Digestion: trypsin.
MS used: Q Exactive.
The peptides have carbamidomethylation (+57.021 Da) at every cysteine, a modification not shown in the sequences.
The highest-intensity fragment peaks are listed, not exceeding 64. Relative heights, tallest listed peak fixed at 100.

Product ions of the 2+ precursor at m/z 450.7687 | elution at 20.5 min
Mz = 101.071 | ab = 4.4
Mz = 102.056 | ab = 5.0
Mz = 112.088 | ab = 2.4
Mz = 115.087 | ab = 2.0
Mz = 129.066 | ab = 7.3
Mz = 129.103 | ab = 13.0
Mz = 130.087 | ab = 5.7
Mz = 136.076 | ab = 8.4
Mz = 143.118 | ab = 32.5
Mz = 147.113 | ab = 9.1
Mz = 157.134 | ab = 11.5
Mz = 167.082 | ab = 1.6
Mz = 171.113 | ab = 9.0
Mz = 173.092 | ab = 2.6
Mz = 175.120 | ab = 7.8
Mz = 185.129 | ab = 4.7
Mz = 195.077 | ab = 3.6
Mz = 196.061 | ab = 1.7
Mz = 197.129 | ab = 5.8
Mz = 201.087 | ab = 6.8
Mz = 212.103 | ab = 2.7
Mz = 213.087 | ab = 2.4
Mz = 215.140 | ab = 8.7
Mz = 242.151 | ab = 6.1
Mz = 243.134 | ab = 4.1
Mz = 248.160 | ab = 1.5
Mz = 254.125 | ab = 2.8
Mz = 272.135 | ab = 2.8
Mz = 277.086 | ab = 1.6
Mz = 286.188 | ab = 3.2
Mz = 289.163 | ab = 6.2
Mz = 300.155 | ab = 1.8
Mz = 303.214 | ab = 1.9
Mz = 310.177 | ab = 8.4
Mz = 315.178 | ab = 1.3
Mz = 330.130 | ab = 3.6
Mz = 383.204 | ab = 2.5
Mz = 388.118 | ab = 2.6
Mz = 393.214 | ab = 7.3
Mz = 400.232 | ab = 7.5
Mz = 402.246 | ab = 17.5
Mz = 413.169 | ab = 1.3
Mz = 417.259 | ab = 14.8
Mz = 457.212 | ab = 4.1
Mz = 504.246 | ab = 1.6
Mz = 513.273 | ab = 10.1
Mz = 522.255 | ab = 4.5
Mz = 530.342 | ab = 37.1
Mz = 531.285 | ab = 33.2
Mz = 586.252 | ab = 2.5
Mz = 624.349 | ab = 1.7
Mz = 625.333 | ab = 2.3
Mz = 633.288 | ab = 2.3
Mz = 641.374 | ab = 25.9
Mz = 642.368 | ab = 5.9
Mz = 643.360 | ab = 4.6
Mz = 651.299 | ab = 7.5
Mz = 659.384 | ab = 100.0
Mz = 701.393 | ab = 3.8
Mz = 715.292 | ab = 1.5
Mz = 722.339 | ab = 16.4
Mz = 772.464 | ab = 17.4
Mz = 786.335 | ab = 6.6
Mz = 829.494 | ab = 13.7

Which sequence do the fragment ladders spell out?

For precursor m/z 450.7687 and charge 2+: neutral mass 899.523 Da.

y series (read from the C-terminus; start 19.018, water plus a proton):
y1 147.113: +128.095 = K
y2 303.214: +156.101 = R
y3 417.259: +114.045 = N
y4 530.342: +113.083 = L/I
y5 659.384: +129.042 = E
y6 772.464: +113.080 = L/I
y7 829.494: +57.030 = G
Final y -> MH+: 71.04 = A

The b series is read from the N-terminus and starts from a proton (1.007):
b 129.066: +128.059 = a gap, perhaps Q, or A + G
b 242.151: +113.085 = L/I

The peptide AGIELNRK is the match, with a theoretical mass of 899.519 Da. The masses do not tell L from I, so that choice is not read from the ladders.

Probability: 99%
What each peak is: 101.071 [a2], 102.056 [E immonium], 112.088 [R-NH3 immonium], 129.066 [b2], 129.103 [y1-H2O], 130.087 [y1-NH3], 143.118 [int(GI-CO)], 147.113 [y1], 171.113 [int(GI)], 215.140 [int(IE-CO)], 242.151 [b3], 243.134 [int(IE)], 286.188 [y2-NH3], 300.155 [int(GIE)], 303.214 [y2], 400.232 [y3-NH3], 417.259 [y3], 530.342 [y4], 641.374 [y5-H2O], 659.384 [y5], 772.464 [y6], 829.494 [y7]